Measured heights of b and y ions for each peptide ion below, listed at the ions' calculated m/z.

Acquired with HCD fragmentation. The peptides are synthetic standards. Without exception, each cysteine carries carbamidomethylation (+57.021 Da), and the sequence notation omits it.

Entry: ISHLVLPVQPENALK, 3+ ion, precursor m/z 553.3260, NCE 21
- peak(147.1128, 2) y1
- peak(201.1234, 1) b2
- peak(260.1969, 1) y2
- peak(332.2130, 1) b6++
- peak(336.1898, 25) y6++
- peak(380.7394, 46) b7++
- peak(400.2191, 5) y7++
- peak(430.2737, 17) b8++
- peak(445.2769, 2) y4
- peak(451.2664, 1) b4
- peak(494.3029, 36) b9++
- peak(498.2797, 10) y9++
- peak(550.3348, 9) b5
- peak(554.8217, 3) y10++
- peak(574.3195, 1) y5
- peak(663.4188, 27) b6
- peak(671.3723, 100) y6
- peak(699.8906, 1) b13++
- peak(760.4716, 2) b7
- peak(799.4308, 18) y7
- peak(859.5400, 20) b8
- peak(898.4993, 2) y8
- peak(987.5986, 7) b9
- peak(995.5520, 1) y9

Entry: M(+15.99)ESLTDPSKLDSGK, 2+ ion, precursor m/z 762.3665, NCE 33
- peak(147.1128, 8) y1
- peak(204.1343, 10) y2
- peak(277.0853, 59) b2
- peak(291.1663, 33) y3
- peak(364.1173, 33) b3
- peak(406.1932, 15) y4
- peak(416.2322, 5) y8++
- peak(473.7456, 2) y9++
- peak(477.2014, 4) b4
- peak(519.2773, 15) y5
- peak(524.2695, 4) y10++
- peak(578.2490, 4) b5
- peak(580.8115, 3) y11++
- peak(624.3275, 15) y12++
- peak(647.3723, 6) y6
- peak(688.8488, 3) y13++
- peak(693.2760, 9) b6
- peak(734.4043, 5) y7
- peak(831.4570, 100) y8
- peak(877.3608, 1) b8
- peak(946.4840, 24) y9
- peak(1005.4557, 1) b9
- peak(1047.5317, 34) y10
- peak(1118.5398, 1) b10
- peak(1160.6157, 13) y11
- peak(1233.5668, 5) b11
- peak(1247.6478, 20) y12
- peak(1320.5988, 1) b12
- peak(1376.6903, 2) y13

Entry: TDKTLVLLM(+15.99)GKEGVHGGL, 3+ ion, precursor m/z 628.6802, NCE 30
- peak(132.1019, 100) y1
- peak(173.0921, 13) b3++
- peak(189.1234, 34) y2
- peak(217.0819, 37) b2
- peak(246.1448, 16) y3
- peak(345.1768, 23) b3
- peak(383.2037, 46) y4
- peak(427.2299, 18) y9++
- peak(446.2245, 22) b4
- peak(500.7477, 25) y10++
- peak(539.2936, 27) y6
- peak(557.2897, 35) y11++
- peak(559.3086, 19) b5
- peak(613.8317, 28) y12++
- peak(658.3770, 28) b6
- peak(663.3659, 34) y13++
- peak(668.3362, 20) y7
- peak(719.9080, 55) y14++
- peak(751.4183, 12) b14++
- peak(770.4318, 66) y15++
- peak(771.4611, 51) b7
- peak(819.9478, 15) b15++
- peak(834.4793, 27) y16++
- peak(853.4526, 47) y9
- peak(1000.4880, 31) y10
- peak(1113.5721, 12) y11

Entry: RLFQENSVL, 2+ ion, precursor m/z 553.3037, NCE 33
- peak(132.1019, 57) y1
- peak(231.1703, 12) y2
- peak(270.1924, 8) b2
- peak(417.2609, 20) b3
- peak(438.2221, 40) b7++
- peak(545.3195, 31) b4
- peak(674.3621, 36) b5
- peak(788.4050, 24) b6
- peak(875.4370, 100) b7
- peak(974.5054, 21) b8

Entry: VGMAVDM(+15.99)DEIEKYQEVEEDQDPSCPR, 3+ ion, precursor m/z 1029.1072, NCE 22
- peak(175.1190, 2) y1
- peak(272.1717, 34) y2
- peak(288.1376, 9) b3
- peak(359.1747, 28) b4
- peak(432.2024, 9) y3
- peak(458.2432, 21) b5
- peak(573.2701, 7) b6
- peak(616.2872, 100) y5
- peak(666.2803, 6) y11++
- peak(720.3055, 4) b7
- peak(731.3141, 30) y6
- peak(749.3336, 4) b13++
- peak(794.8308, 6) y13++
- peak(813.3629, 14) b14++
- peak(859.3727, 19) y7
- peak(876.3625, 6) y14++
- peak(877.8842, 38) b15++
- peak(927.4185, 35) b16++
- peak(940.4100, 12) y15++
- peak(964.3751, 6) b9
- peak(974.3996, 30) y8
- peak(991.9397, 22) b17++
- peak(1004.9313, 9) y16++
- peak(1056.4611, 20) b18++
- peak(1061.4733, 7) y17++
- peak(1077.4591, 13) b10
- peak(1103.4423, 38) y9
- peak(1113.9745, 14) b19++
- peak(1125.9946, 4) y18++
- peak(1178.0038, 10) b20++
- peak(1183.5081, 9) y19++
- peak(1206.5017, 11) b11
- peak(1232.4849, 46) y10
- peak(1235.5172, 36) b21++
- peak(1257.0258, 9) y20++
- peak(1314.5393, 42) y21++
- peak(1331.5532, 18) y11
- peak(1364.0735, 18) y22++
- peak(1399.5920, 12) y23++
- peak(1407.5750, 7) b24++
- peak(1460.5958, 11) y12
- peak(1497.6600, 6) b13
- peak(1754.7611, 5) b15

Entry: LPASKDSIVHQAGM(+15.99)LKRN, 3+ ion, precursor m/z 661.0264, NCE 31
- peak(133.0608, 66) y1
- peak(211.1441, 32) b2
- peak(282.1812, 16) b3
- peak(467.2504, 20) y8++
- peak(524.7929, 20) b10++
- peak(535.7798, 26) y9++
- peak(585.3140, 20) y10++
- peak(588.8222, 17) b11++
- peak(612.3351, 18) b6
- peak(624.3408, 75) b12++
- peak(685.3721, 8) y12++
- peak(734.3978, 27) y6
- peak(742.8856, 31) y13++
- peak(805.4349, 33) y7
- peak(806.9330, 17) y14++
- peak(850.4490, 44) y15++
- peak(885.9676, 100) y16++
- peak(911.5197, 13) b9
- peak(933.4935, 19) y8
- peak(934.4940, 45) y17++

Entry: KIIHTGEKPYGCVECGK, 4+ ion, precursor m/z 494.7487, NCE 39
- peak(147.1128, 91) y1
- peak(204.1343, 68) y2
- peak(242.1863, 5) b2
- peak(297.1921, 9) b5++
- peak(355.2704, 6) b3
- peak(364.1649, 100) y3
- peak(390.2242, 8) b7++
- peak(454.2716, 7) b8++
- peak(462.2396, 10) b12+++
- peak(493.2075, 43) y4
- peak(495.2624, 24) b13+++
- peak(535.2257, 25) y9++
- peak(541.2415, 15) y14+++
- peak(592.2759, 30) y5
- peak(599.2732, 12) y10++
- peak(752.3066, 11) y6
- peak(809.3281, 22) y7
- peak(972.3914, 8) y8
- peak(1069.4441, 15) y9

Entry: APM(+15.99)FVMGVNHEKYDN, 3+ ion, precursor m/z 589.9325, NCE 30
- peak(133.0608, 100) y1
- peak(169.0972, 35) b2
- peak(248.0877, 24) y2
- peak(403.1774, 31) y6++
- peak(411.1510, 14) y3
- peak(460.1989, 16) y7++
- peak(463.2010, 12) b4
- peak(538.2438, 28) y9++
- peak(539.2460, 46) y4
- peak(562.2694, 24) b5
- peak(603.7640, 74) y10++
- peak(653.2982, 47) y11++
- peak(668.2886, 31) y5
- peak(726.8325, 86) y12++
- peak(750.3314, 19) b7
- peak(800.3502, 50) y13++
- peak(805.3475, 31) y6
- peak(818.3683, 16) b14++
- peak(919.3904, 28) y7
- peak(1075.4803, 28) y9
- peak(1206.5208, 21) y10

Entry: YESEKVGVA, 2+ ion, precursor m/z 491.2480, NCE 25
- peak(189.1234, 2) y2
- peak(246.1448, 1) y3
- peak(293.1132, 48) b2
- peak(345.2133, 1) y4
- peak(380.1452, 3) b3
- peak(397.1900, 1) b7++
- peak(409.7163, 1) y8++
- peak(446.7242, 4) b8++
- peak(473.3082, 5) y5
- peak(509.1878, 1) b4
- peak(602.3508, 6) y6
- peak(637.2828, 1) b5
- peak(689.3828, 100) y7
- peak(736.3512, 3) b6
- peak(793.3727, 5) b7
- peak(818.4254, 16) y8
- peak(892.4411, 5) b8

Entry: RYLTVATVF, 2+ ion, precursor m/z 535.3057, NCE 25
- peak(166.0863, 59) y1
- peak(265.1547, 29) y2
- peak(352.7081, 12) b6++
- peak(403.2320, 34) b7++
- peak(534.3035, 6) b4
- peak(633.3719, 19) b5
- peak(704.4090, 35) b6
- peak(805.4567, 100) b7
- peak(904.5251, 70) b8

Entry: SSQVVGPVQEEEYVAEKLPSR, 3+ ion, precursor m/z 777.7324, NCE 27
- peak(175.0713, 1) b2
- peak(175.1190, 2) y1
- peak(303.1299, 19) b3
- peak(359.2037, 8) y3
- peak(402.1983, 29) b4
- peak(472.2878, 6) y4
- peak(501.2667, 10) b5
- peak(558.2882, 3) b6
- peak(600.3828, 3) y5
- peak(725.3646, 1) y12++
- peak(729.4254, 3) y6
- peak(789.3939, 6) y13++
- peak(800.4625, 5) y7
- peak(887.4545, 35) y15++
- peak(899.5309, 4) y8
- peak(915.9653, 100) y16++
- peak(965.4995, 65) y17++
- peak(1015.0337, 18) y18++
- peak(1062.5942, 3) y9
- peak(1320.6794, 3) y11
- peak(1449.7220, 2) y12